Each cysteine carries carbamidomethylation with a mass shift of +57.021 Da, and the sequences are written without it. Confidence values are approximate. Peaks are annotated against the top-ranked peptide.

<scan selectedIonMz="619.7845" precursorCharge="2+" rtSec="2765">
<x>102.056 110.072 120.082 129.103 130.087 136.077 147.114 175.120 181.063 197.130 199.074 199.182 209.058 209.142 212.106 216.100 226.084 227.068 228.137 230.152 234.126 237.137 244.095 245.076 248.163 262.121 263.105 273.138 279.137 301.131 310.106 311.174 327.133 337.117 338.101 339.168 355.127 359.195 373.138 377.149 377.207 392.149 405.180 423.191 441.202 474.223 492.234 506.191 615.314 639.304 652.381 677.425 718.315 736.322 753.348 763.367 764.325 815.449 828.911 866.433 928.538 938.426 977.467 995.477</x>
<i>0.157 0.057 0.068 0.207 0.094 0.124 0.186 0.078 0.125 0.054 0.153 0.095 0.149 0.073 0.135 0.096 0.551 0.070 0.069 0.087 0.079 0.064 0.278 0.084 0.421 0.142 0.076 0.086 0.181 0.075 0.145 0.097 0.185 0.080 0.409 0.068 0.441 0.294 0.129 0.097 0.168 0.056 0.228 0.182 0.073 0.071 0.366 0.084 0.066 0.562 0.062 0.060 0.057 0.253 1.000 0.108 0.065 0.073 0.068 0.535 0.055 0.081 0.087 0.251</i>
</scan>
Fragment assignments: 102.056 is a1, 120.082 is Imm-F, 129.103 is y1-18, 130.087 is y1-17, 147.114 is y1, 216.100 is a2, 226.084 is b2-18, 227.068 is b2-17, 228.137 is int LN, 230.152 is y2-18, 234.126 is int NF-28, 244.095 is b2, 248.163 is y2, 262.121 is int NF, 263.105 is int FD, 355.127 is b3-18, 359.195 is y3-18, 373.138 is b3, 377.149 is int NFD, 377.207 is y3, 392.149 is int FDE, 474.223 is y4-18, 492.234 is y4, 506.191 is int NFDE, 639.304 is y5, 736.322 is y6-17, 753.348 is y6, 866.433 is y7, 977.467 is y8-18, 995.477 is y8
Peptide: ENELNFDETK, probability 0.99
Calculated mass: 1237.5463 Da
Share of listed intensity explained: 65%
Cleavages seen: 8 of 9
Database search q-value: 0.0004
Precursor neutral mass: 1237.554 Da
Residues the ladder does not order: E1-N2

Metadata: Digestion protease: trypsin. Measured on Orbitrap Fusion Lumos (HCD).